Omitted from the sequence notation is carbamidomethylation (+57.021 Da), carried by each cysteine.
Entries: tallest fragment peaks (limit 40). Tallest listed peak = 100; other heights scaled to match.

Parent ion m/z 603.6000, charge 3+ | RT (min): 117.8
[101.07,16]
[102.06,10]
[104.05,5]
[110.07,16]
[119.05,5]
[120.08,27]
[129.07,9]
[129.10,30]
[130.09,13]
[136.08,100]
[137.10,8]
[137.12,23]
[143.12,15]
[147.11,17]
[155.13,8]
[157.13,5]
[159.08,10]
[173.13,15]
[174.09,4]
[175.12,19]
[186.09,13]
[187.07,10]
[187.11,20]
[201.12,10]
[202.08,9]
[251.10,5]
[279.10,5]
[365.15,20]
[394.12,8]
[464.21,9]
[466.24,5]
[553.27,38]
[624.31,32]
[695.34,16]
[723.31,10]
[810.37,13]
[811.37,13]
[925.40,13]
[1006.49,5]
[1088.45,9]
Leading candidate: NSYVAGQYDDAASYQR as its M+1 isotope
Posterior probability: 0.85
Next best: NSYVAGQ[Deamidated]YDDAASYQR 0.05
Mods: none | Formula: C77H110N22O29 | Matched intensity: 60% | Cleavages seen: 10 of 15 | From protein: Glucose-6-phosphate 1-dehydrogenase (G6PD, P11413) | Organism: Homo sapiens | Neutral mass: 1807.778 Da (M+1 peak) | Stretches of unproven order: N1-S2, A5-Y8, Y14-Q15
Identified fragments under the best match: 101.07 -> Q immonium; 129.07 -> internal AG; 136.08 -> Y immonium; 159.08 -> internal AS; 174.09 -> a2; 175.12 -> y1; 186.09 -> internal GQ; 187.07 -> internal DA; 202.08 -> b2; 251.10 -> internal SY; 279.10 -> internal YD; 365.15 -> b3; 394.12 -> internal YDD; 464.21 -> b4; 466.24 -> y3; 553.27 -> y4; 624.31 -> y5; 695.34 -> y6; 810.37 -> y7; 811.37 -> y7 13C; 925.40 -> y8

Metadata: Sample organism: Homo sapiens. Experimental condition: material: formalin-fixed paraffin-embedded tumor tissue; clinical group: diffuse large B-cell lymphoma; mixed: patient tumor and super-SILAC cell line standard; extract: tryptic peptides, strong anion exchange fractionation. Protease for the digest: trypsin. Fragmentation technique: HCD.